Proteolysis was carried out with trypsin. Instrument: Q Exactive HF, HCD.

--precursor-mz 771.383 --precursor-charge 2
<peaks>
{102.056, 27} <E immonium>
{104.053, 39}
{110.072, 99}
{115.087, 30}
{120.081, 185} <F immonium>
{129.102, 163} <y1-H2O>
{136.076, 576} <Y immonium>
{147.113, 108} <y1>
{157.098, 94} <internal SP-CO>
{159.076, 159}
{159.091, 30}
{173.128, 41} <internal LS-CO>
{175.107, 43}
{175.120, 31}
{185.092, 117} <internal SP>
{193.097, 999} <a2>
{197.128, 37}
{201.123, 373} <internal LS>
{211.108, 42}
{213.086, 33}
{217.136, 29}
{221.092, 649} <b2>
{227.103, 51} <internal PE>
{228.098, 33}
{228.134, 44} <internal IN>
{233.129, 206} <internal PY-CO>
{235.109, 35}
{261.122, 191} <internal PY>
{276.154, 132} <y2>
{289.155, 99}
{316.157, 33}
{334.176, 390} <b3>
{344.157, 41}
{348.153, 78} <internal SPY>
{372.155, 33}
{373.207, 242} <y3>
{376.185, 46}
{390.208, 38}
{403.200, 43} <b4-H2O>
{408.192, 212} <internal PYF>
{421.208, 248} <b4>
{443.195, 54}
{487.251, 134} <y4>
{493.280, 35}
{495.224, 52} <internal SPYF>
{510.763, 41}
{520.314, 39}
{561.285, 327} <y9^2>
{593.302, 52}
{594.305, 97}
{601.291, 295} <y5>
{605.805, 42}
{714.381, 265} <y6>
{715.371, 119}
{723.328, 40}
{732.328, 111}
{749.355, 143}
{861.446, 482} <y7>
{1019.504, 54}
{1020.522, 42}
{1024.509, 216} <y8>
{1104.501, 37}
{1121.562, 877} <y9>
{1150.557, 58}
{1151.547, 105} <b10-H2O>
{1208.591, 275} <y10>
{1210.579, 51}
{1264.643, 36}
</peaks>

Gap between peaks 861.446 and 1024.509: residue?
For a gap of 163.063, the match is tyrosine (Y), with residue mass 163.063.

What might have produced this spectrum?
GYLSPYFINNPEK - 99%

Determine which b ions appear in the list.
b2, b3 and b4.

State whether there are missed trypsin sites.
No missed sites.

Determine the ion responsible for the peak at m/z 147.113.
The ion observed at m/z 147.113 is y1. It represents the last residue (K), charge 1+.